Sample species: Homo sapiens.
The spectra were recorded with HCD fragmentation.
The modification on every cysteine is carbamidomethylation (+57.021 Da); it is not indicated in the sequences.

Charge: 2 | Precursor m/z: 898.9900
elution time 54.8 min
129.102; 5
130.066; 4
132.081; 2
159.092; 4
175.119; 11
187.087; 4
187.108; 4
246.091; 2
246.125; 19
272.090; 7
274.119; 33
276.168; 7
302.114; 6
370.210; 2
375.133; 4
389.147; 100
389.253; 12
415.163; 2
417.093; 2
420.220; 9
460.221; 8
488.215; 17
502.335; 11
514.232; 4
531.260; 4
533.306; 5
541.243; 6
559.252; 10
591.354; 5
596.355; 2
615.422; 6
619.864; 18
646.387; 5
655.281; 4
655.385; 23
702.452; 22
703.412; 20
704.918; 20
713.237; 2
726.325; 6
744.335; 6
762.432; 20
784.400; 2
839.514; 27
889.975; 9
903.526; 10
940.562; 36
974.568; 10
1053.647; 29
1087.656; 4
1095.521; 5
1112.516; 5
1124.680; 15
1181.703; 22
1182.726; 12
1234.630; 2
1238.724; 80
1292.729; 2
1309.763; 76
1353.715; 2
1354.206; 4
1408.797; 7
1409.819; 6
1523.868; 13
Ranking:
1. SWDVAGGALTHSLLLTR 0.99
PTMs: none
Molecular formula: C80H129N23O24
Error: +4.1 ppm
Explained intensity: 83%
Backbone bonds with an ion: 15 of 16
Measured neutral mass: 1795.965 Da
Stretches of unproven order: S1-W2
Identified fragments: b3 (389.147), y12 (1238.724), y13 (1309.763), y8 (940.562), b2 (274.119), y9 (1053.647), y7 (839.514), y13²⁺ (655.385), y6 (702.452), y11 (1181.703), y14²⁺ (704.918), y15²⁺ (762.432), a2 (246.125), y12²⁺ (619.864), b4 (488.215), y10 (1124.680), y15 (1523.868), y3 (389.253), y4 (502.335), y1 (175.119), b5 (559.252), precursor-H2O²⁺ (889.975), a4 (460.221), y2 (276.168), b8 (744.335), internal WD (302.114), b8-H2O (726.325), y5 (615.422), b5-H2O (541.243), y13-H2O²⁺ (646.387), y11²⁺ (591.354), b11 (1095.521), Imm-W (159.092), b7-H2O (655.281), a5 (531.260), y13-NH3 (1292.729)